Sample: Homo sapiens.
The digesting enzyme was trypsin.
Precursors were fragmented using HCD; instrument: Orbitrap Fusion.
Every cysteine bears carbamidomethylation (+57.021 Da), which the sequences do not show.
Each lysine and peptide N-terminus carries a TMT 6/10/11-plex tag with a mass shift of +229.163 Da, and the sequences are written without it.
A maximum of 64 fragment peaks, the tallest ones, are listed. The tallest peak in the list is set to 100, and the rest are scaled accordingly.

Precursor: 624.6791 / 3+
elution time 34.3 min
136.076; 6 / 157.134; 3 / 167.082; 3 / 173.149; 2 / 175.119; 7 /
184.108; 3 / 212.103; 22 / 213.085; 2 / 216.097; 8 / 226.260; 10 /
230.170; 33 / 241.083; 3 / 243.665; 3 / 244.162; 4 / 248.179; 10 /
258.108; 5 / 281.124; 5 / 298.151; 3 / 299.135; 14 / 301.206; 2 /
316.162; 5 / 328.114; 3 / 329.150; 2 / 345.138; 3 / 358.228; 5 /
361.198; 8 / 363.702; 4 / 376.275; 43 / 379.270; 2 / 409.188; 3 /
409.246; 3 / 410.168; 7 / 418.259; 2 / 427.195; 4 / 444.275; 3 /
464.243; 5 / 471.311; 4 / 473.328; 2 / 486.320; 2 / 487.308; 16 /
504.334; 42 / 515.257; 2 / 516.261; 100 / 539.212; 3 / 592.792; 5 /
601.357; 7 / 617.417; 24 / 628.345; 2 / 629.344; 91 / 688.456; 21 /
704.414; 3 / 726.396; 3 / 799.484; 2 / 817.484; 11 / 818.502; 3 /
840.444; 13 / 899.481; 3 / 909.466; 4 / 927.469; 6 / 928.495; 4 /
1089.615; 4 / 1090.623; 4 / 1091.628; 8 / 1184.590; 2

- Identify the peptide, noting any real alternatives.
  {"GGGDLPNSQEALQK": "almost certain"}

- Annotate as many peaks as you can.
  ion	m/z
b4	516.261
b5	629.344
y1	376.275
y2	504.334
whole tag	230.170
y3	617.417
internal PN	212.103
y4	688.456
y2-NH3	487.308
internal PNS	299.135
b7	840.444
internal SQ	216.097
b8	927.469
internal QE	258.108
internal PNS-H2O	281.124
b8-H2O	909.466
internal PNSQ	427.195
internal PN-CO	184.108
a8	899.481
b6	726.396
internal SQE	345.138
y2-H2O	486.320
y5-H2O	799.484

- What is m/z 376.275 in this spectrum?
  The ion observed at m/z 376.275 is y1. It represents the last residue (K), charge 1+.

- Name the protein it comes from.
  Putative hydrolase DDAH2 (DDAH2, O95865), residues 238 to 251.